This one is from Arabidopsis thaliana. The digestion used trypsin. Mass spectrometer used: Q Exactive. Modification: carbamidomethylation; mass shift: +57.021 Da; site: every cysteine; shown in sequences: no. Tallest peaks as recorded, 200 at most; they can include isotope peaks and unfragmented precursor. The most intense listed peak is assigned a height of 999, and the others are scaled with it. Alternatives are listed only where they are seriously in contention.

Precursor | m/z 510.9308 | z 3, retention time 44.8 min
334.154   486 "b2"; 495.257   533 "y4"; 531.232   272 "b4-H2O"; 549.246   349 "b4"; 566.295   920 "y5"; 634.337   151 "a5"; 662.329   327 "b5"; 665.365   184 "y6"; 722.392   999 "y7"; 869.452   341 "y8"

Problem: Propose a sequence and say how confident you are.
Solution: FWSQIFGVAFSNK
Confidence: confident, 99%
Alternative assignments: none close

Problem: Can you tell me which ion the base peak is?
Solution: The peak at m/z 722.392 is assigned to y7, which represents the last 7 residues (GVAFSNK), charge 1+.

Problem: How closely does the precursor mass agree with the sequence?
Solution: Compared with the calculated m/z (510.9295), the error amounts to +2.5 ppm.

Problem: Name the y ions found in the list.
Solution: y4, y5, y6, y7 and y8.